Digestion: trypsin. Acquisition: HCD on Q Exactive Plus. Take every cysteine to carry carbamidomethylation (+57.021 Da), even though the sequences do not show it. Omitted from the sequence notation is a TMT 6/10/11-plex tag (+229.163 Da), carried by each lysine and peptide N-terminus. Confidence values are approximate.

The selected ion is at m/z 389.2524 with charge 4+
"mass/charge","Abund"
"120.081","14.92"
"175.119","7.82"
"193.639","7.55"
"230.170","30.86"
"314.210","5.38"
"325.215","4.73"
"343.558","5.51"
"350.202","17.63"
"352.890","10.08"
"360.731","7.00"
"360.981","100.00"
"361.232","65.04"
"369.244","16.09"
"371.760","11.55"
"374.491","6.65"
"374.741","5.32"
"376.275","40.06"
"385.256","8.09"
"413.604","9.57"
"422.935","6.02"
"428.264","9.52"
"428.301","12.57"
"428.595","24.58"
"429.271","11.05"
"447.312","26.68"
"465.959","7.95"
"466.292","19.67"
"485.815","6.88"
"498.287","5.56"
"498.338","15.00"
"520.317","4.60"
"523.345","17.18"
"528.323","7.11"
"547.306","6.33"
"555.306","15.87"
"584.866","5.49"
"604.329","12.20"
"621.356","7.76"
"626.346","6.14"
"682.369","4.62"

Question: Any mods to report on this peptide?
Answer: No reportable modification.

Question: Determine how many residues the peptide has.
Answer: It has 9 residues.

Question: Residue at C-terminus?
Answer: It is leucine or isoleucine (L/I).

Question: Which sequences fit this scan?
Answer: RPTDKPLRL
P(correct): 99%

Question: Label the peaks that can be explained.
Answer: tag ion 230.170, b2-17 466.292, b4(2+) 350.202, y4 498.338, y5(2+) 428.301, b5(3+) 352.890, b1(2+) 193.639, y6(2+) 485.815, b7(3+) 422.935, y8(2+) 584.866, b4-17 682.369, b5-17(2+) 520.317

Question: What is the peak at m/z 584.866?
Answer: m/z 584.866: y8(2+), the last 8 residues (PTDKPLRL), charge 2+.